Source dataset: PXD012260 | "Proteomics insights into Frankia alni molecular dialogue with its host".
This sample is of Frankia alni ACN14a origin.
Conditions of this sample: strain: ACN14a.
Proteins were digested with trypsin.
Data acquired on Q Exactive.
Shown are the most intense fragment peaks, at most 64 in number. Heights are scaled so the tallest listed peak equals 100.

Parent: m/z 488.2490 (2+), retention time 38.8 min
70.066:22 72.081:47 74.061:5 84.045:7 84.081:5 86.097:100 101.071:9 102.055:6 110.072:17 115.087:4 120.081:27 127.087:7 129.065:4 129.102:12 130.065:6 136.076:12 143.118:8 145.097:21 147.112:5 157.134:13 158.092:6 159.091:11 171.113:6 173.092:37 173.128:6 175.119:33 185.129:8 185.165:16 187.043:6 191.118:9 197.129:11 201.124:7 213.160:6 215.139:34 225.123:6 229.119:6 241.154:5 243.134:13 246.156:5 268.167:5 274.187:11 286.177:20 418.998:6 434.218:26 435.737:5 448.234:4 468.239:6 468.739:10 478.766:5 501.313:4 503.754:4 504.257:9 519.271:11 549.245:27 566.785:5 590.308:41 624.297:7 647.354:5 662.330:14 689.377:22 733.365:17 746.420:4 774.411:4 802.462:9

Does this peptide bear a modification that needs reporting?
None to report.

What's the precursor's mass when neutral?
(m/z − 1.00728) × 2 = 974.483 Da.

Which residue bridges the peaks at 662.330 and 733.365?
A gap of 71.035 fits alanine (A), residue mass 71.037.

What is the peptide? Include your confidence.
ELALDGMAR [99%]

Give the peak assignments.
84.045 immonium E-H2O
86.097 immonium L/I
102.055 a1
158.092 y1-NH3
175.119 y1
215.139 a2
225.123 b2-H2O
243.134 b2
246.156 y2
286.177 a3
434.218 y4
549.245 y5
662.330 y6
733.365 y7
Further peaks fit a co-eluting peptide: TALVAALC(+57.02)R, 2+, precursor 487.78. Ions: b2 173.092, y3 448.234, y4 519.271, y5 590.308, y6 689.377, y7 802.462